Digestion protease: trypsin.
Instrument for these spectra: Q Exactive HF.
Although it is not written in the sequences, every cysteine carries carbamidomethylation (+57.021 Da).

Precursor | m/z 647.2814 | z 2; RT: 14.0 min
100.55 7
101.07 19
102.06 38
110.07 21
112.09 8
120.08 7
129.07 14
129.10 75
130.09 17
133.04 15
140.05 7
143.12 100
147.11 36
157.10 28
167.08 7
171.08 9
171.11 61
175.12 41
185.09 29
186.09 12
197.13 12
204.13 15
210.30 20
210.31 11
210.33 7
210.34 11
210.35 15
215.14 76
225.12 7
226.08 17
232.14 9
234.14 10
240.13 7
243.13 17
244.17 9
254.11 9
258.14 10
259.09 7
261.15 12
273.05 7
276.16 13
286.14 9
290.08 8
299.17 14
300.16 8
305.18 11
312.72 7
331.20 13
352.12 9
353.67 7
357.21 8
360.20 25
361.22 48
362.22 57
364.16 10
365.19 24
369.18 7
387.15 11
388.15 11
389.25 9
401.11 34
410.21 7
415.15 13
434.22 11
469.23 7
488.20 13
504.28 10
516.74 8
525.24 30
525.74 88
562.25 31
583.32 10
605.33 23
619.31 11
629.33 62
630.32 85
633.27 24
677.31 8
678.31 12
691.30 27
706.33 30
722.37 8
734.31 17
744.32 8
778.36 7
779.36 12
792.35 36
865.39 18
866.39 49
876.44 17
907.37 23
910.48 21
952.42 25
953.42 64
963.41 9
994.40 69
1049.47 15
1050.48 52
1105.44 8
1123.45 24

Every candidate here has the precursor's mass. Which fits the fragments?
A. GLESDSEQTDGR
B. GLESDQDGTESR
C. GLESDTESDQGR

Answer: C
Matched b and y ions by option: 8 for A, 7 for B and 11 for C.

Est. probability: 99%
Matched peaks: 101.07 imm. Q, 102.06 imm. E, 112.09 imm. R-NH3, 143.12 a2, 171.11 b2, 175.12 y1, 232.14 y2, 300.16 b3, 360.20 y3, 369.18 b4-H2O, 562.25 y5, 691.30 y6, 792.35 y7, 907.37 y8, 994.40 y9, 1105.44 y10-H2O, 1123.45 y10